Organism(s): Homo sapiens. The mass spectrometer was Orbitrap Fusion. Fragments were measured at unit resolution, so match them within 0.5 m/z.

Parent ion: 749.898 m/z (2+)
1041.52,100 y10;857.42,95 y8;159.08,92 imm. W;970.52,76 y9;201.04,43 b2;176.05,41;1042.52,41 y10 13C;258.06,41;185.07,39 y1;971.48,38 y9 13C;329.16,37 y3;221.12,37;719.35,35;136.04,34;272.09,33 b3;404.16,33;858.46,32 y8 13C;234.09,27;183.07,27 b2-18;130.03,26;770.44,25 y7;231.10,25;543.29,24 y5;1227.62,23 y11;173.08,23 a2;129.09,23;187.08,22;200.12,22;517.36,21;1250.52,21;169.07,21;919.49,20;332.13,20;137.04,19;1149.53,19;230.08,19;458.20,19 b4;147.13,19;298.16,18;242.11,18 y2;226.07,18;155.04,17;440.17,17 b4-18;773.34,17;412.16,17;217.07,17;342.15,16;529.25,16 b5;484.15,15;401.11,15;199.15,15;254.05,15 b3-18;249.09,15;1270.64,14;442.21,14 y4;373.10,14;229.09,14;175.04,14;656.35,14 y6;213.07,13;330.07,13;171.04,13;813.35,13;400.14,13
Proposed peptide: EAAWAISNLTISGR[+10.0083] [very high]
Formula: C59[13C]6H105N15[15N]4O21
Explained intensity: 51%
Bond coverage: 12 of 13